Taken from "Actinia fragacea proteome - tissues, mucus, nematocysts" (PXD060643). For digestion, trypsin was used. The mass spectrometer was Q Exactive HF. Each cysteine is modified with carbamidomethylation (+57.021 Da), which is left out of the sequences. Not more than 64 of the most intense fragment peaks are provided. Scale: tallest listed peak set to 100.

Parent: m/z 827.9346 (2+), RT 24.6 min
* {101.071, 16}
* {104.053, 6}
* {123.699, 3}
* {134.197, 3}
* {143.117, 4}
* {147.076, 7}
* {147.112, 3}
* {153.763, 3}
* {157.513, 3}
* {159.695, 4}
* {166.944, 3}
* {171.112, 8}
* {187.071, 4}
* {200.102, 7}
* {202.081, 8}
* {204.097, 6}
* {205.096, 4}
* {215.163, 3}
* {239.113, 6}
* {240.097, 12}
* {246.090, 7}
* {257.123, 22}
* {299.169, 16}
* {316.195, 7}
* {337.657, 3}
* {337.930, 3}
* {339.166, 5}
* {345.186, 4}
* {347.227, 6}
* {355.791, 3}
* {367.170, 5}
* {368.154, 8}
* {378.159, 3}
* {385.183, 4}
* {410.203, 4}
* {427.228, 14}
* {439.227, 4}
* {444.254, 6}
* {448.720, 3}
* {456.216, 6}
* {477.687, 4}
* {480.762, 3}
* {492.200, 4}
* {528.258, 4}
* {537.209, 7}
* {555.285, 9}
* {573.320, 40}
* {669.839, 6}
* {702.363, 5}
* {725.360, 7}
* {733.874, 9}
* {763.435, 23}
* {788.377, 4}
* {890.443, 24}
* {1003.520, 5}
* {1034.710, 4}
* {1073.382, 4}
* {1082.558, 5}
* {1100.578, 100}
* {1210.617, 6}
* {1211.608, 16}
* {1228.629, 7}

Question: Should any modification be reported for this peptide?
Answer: Modifications to report: none.

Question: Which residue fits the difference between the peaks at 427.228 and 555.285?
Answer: The match is glutamine (Q): gap 128.057, residue mass 128.059.

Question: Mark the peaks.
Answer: 147.112 [y(1) +K], 347.227 [y(3) +TV], 573.320 [y(5) +PE], 702.363 [y(6) +E], 890.443 [y(8) +ST], 1003.520 [y(9) +I], 1100.578 [y(10) +P], 1228.629 [y(11) +Q], 171.112 [b(2) +VA], 299.169 [b(3) +Q], 427.228 [b(4) +Q], 555.285 [b(5) +Q], 1210.617 [y(11)-H2O], 1211.608 [y(11)-NH3], 669.839 [y(12)-H2O(2+)], 733.874 [y(13)-H2O(2+)], 410.203 [b(4)-NH3], 143.117 [a(2)], 200.102 [internal AQ], 257.123 [internal QQ], 385.183 [internal QQQ], 456.216 [internal AQQQ], 101.071 [imm. Q]

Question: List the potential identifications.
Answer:
1. VAQQQPISTEPETVK, near certain, 99%